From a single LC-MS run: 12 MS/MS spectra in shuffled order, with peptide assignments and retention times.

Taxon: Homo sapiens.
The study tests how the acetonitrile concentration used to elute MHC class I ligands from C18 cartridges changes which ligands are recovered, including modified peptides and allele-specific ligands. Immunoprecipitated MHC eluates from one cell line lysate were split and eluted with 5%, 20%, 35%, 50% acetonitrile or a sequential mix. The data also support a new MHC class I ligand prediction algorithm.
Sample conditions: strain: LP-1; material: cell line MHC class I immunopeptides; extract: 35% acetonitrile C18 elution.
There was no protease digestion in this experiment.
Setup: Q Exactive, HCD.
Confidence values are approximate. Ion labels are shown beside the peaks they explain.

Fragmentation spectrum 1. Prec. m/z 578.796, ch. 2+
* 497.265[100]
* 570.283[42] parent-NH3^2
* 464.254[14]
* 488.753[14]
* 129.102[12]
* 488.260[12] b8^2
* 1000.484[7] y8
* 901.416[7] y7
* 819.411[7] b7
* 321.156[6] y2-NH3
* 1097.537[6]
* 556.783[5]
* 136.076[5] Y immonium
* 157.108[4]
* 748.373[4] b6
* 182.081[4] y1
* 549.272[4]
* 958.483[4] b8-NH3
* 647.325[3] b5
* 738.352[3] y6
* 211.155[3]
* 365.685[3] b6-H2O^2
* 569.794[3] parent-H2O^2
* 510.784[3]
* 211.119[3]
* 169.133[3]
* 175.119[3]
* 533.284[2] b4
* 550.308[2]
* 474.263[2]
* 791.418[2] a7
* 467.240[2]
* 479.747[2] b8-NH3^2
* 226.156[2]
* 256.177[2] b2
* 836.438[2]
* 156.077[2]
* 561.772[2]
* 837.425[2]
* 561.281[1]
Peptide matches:
1) RVYNNTARY (confidence 0.99)
tR = 9.2 min

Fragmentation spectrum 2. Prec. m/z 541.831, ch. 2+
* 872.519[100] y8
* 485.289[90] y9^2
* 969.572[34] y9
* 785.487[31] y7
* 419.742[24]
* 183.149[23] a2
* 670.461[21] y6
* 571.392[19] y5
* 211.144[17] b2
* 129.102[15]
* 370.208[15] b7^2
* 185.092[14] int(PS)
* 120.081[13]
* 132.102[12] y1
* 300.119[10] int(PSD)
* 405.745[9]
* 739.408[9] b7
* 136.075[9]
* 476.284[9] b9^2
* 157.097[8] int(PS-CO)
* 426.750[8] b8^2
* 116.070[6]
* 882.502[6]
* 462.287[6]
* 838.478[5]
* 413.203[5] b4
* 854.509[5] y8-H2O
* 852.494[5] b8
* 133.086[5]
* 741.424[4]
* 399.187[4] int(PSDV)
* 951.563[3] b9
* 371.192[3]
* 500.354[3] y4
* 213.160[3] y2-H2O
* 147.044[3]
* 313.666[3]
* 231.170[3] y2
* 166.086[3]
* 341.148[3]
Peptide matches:
1) LPSDVARLVL (confidence 0.99)
tR = 76.1 min

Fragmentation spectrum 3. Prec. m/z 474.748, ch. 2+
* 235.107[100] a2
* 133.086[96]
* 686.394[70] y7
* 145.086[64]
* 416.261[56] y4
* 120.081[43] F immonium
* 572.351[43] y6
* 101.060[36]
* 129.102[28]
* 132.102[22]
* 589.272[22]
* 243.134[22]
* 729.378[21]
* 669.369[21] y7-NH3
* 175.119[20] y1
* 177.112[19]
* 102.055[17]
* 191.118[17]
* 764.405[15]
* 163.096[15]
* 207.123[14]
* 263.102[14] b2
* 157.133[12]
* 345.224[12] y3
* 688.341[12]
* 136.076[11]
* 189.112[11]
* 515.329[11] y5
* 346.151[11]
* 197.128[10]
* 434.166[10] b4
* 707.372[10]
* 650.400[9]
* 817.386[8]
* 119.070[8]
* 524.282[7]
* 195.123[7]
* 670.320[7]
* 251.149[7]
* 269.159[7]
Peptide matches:
1) DFNGVAAVR (confidence 0.99)
tR = 33.3 min

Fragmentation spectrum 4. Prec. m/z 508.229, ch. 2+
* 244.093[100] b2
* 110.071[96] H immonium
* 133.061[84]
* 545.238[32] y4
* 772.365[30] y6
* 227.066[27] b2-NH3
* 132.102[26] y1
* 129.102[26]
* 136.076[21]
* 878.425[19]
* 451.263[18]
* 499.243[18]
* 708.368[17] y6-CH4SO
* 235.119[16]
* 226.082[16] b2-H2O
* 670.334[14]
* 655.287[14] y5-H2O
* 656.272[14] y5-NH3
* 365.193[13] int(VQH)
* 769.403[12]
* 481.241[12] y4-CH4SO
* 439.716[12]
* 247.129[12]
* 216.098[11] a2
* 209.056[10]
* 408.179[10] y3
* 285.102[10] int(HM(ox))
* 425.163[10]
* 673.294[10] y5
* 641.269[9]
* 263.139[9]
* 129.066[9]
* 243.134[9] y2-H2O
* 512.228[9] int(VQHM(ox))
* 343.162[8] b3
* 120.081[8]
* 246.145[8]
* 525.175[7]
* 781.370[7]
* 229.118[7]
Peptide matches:
1) DQVQHM(ox)EL (confidence 0.99)
tR = 15.2 min

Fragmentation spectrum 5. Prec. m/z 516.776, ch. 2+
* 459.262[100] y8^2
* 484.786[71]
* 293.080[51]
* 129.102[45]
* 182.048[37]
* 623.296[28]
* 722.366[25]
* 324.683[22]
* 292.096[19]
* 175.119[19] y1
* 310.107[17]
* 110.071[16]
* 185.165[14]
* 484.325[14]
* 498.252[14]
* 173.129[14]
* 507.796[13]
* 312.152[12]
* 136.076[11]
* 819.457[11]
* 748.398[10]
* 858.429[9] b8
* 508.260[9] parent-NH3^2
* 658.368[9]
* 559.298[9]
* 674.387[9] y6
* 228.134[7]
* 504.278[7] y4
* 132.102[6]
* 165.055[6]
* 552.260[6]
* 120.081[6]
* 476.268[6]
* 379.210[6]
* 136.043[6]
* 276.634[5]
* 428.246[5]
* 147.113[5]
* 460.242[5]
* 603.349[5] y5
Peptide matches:
1) DSRAVLSER (confidence 0.99)
tR = 11.9 min

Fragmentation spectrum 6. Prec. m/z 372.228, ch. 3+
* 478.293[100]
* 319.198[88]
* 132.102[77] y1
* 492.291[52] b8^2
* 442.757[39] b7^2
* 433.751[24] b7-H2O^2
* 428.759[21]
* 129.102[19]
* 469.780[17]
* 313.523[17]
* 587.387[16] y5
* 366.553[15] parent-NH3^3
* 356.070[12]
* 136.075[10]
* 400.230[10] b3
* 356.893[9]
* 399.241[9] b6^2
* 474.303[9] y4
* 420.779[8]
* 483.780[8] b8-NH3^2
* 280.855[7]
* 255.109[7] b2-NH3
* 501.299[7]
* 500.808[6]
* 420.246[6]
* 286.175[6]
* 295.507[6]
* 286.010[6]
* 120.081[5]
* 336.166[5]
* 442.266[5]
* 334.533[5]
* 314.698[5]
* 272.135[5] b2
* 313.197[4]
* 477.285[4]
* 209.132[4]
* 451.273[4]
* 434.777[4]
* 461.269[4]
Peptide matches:
1) DRKQLRSVL (confidence 0.99)
tR = 17.6 min

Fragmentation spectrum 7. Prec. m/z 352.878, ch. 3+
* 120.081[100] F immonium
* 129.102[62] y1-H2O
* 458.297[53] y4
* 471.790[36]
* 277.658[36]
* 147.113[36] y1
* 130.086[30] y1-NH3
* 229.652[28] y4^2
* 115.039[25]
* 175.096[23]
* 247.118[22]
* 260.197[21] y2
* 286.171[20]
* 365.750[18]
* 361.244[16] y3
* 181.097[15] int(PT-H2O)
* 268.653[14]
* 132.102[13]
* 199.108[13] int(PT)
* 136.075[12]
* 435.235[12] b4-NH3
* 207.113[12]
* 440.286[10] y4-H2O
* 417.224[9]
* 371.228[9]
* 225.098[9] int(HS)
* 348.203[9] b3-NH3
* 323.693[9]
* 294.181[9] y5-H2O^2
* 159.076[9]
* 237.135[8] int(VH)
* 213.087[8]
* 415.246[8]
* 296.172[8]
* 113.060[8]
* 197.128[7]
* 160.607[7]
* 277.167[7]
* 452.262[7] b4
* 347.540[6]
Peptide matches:
1) KVHSFPTLK (confidence 0.99)
tR = 17.8 min

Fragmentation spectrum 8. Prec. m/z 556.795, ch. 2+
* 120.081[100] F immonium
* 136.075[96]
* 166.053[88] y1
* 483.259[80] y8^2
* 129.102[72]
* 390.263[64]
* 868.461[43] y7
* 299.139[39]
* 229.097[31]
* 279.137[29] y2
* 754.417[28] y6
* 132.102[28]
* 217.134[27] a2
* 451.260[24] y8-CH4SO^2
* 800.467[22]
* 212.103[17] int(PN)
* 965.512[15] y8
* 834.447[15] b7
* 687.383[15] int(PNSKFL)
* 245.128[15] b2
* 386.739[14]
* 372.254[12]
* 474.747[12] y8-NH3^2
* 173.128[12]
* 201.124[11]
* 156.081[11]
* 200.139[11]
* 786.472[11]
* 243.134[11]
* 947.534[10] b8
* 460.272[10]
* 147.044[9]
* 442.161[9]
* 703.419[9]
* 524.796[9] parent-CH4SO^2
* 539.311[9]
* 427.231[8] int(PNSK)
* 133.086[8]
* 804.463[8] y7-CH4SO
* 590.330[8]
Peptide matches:
1) FPNSKFLLM(ox) (confidence 0.98)
tR = 62.6 min

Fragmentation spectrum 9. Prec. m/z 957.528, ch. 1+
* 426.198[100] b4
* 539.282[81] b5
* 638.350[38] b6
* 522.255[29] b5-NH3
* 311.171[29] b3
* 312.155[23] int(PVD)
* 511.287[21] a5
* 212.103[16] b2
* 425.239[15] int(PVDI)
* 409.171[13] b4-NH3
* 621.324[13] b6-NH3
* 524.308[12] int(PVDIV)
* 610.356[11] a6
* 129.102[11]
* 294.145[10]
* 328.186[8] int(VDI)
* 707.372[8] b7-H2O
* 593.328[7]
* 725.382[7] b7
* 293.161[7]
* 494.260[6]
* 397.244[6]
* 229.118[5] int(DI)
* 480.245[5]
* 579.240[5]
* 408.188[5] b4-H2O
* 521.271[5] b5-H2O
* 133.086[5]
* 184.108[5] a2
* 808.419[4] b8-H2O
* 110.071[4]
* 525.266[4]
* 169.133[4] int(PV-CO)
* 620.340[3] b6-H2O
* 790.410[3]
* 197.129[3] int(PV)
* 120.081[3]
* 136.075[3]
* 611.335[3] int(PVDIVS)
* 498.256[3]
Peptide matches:
1) NPVDIVSTL (confidence 0.99)
tR = 74.5 min

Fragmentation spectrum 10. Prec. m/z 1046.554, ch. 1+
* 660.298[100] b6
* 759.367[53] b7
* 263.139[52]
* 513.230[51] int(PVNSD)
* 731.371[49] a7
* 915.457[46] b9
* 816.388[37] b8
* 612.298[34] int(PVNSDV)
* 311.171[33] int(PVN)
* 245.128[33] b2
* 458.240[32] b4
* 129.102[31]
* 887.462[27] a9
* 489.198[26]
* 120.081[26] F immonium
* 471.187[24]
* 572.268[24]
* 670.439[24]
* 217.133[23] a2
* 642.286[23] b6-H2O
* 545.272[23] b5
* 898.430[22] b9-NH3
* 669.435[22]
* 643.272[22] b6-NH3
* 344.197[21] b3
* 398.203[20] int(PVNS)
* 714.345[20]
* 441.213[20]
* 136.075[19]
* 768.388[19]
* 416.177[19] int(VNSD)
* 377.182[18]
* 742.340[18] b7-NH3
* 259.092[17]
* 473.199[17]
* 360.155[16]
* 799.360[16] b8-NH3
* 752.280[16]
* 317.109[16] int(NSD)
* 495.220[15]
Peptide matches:
1) FPVNSDVGVL (confidence 0.99)
tR = 73.2 min

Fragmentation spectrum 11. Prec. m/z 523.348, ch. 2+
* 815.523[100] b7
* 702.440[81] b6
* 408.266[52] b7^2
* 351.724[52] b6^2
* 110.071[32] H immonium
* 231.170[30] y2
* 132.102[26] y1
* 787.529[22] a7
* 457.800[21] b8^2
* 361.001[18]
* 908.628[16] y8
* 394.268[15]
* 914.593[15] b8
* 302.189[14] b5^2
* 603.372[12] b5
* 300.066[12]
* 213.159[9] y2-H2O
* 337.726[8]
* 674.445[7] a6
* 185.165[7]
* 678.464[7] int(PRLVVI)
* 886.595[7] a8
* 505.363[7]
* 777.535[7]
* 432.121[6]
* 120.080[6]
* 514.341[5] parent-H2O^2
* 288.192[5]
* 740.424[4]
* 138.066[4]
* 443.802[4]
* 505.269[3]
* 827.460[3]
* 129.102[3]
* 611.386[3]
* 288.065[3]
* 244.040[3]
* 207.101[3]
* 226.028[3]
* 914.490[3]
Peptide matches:
1) HPRLVVIVL (confidence 0.99)
tR = 64.5 min

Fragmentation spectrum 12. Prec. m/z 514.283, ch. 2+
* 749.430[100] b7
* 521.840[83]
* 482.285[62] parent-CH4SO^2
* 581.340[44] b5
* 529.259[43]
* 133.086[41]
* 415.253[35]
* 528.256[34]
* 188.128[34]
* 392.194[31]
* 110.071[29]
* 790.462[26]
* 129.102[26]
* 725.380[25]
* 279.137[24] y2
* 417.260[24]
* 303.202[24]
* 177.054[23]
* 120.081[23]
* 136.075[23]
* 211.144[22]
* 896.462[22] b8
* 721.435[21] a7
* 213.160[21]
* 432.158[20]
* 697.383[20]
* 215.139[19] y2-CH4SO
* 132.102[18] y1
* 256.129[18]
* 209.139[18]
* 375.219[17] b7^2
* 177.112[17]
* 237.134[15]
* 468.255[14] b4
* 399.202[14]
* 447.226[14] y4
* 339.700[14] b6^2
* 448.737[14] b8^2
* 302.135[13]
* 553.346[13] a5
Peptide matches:
1) VPRDIPAM(ox)L (confidence 0.99)
tR = 44.5 min